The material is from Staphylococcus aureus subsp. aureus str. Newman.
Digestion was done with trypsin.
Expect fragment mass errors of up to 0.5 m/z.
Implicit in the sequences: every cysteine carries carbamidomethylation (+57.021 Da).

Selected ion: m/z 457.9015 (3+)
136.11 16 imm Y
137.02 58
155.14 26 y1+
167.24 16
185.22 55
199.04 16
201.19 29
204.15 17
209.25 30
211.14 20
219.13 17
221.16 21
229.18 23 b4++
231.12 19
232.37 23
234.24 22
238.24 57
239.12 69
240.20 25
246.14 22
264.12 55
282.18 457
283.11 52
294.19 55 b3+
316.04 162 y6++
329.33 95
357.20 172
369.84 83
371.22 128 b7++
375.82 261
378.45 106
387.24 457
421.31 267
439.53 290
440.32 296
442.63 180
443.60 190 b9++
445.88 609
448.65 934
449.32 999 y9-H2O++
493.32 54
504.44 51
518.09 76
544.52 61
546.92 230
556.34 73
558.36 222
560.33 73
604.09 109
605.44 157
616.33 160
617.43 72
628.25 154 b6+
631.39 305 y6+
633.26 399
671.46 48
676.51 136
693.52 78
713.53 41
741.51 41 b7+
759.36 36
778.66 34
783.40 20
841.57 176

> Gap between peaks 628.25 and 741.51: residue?
The spacing of 113.26 matches leucine or isoleucine (L/I), whose residue mass is 113.08.

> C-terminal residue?
K, that is, lysine.

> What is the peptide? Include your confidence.
GHVYNGISGGQFK[Label:13C(6)15N(2)]
Confidence in the match: 95%
Lower-ranked matches: none